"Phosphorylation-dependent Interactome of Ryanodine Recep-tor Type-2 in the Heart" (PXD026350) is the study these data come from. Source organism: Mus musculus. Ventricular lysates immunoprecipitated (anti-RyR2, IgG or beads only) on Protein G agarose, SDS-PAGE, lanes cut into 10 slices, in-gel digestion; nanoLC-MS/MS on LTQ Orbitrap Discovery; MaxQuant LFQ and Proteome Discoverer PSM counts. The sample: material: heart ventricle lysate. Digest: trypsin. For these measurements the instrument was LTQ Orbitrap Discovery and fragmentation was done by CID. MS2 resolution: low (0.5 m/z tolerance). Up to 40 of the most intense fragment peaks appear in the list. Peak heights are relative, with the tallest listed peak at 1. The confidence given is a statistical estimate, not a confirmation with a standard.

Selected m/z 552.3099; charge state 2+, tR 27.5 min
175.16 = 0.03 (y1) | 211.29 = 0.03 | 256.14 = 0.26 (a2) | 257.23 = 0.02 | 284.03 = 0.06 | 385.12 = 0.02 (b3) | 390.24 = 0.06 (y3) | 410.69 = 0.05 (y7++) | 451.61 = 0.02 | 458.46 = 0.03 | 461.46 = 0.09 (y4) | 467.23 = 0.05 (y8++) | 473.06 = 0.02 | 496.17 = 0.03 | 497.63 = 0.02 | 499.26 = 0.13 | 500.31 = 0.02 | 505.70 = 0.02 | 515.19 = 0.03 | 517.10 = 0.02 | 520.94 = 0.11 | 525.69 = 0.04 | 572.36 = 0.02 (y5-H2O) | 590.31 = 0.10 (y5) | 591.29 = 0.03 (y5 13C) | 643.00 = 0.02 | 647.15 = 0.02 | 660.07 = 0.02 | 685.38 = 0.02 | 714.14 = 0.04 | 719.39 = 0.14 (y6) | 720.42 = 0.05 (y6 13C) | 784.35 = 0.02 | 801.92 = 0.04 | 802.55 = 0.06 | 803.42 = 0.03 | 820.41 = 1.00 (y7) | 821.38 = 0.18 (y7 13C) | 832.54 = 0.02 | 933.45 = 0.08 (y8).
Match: (+57.02)-LITEEASKR
Probability: 80%
Runners-up: another sequence or form 20%
Precursor neutral mass: 1102.605 Da